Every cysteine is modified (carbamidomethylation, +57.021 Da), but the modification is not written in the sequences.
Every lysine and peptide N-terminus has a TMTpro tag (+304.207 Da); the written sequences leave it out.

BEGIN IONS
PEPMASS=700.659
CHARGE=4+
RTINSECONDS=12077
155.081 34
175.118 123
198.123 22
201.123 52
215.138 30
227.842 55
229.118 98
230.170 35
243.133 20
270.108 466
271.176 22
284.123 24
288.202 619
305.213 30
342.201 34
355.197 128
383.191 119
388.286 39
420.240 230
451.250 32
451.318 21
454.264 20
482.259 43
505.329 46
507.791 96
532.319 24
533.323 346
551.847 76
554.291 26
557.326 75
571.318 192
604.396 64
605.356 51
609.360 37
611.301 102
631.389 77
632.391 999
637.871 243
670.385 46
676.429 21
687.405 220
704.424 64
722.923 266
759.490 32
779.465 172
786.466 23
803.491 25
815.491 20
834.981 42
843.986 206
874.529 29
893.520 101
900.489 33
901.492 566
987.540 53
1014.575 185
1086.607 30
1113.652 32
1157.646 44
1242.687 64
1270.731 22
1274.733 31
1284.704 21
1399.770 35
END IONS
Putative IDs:
  DIVPGDIVEIAVGDKVPADIR	0.99
Chemical formula: C113[13C]14H213N27[15N]4O38 | Explained intensity: 86% | Bonds covered: 17 of 20 | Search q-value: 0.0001 | Observed mass: 2798.607 Da
Fragment ions: {"632.391": "b(3)+", "288.202": "y(2)+", "901.492": "b(6)+", "270.108": "internal-PGD", "533.323": "b(2)+", "722.923": "y(11)++", "637.871": "y(9)++", "420.240": "b(1)+", "687.405": "y(10)++", "843.986": "y(13)++", "571.318": "y(5)+", "1014.575": "b(7)+", "779.465": "y(12)++", "175.118": "y(1)+", "383.191": "internal-PGDI", "611.301": "internal-PGDIVE", "893.520": "y(14)++", "229.118": "internal-DI", "551.847": "y(7)++", "604.396": "a(3)+", "704.424": "internal-VGDK", "1242.687": "b(9)+", "201.123": "internal-DI-CO", "605.356": "internal-GDK", "505.329": "a(2)+", "670.385": "y(6)+", "482.259": "internal-PGDIV", "834.981": "y(13)-H2O++", "609.360": "y(8)++", "342.201": "internal-IVE", "155.081": "internal-PG", "1113.652": "b(8)+", "1274.733": "y(9)+", "305.213": "cleaved tag", "215.138": "internal-EI-CO", "554.291": "y(5)-NH3+", "284.123": "internal-PAD", "786.466": "b(5)+", "271.176": "y(2)-NH3+", "243.133": "internal-EI"}

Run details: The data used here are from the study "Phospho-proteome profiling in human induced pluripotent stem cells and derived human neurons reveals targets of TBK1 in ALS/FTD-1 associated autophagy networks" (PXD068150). Sample: Homo sapiens. The sample: method: TMTpro 18-plex, Orbitrap HCD MS2. The digest was prepared with trypsin. Ions fragmented via HCD.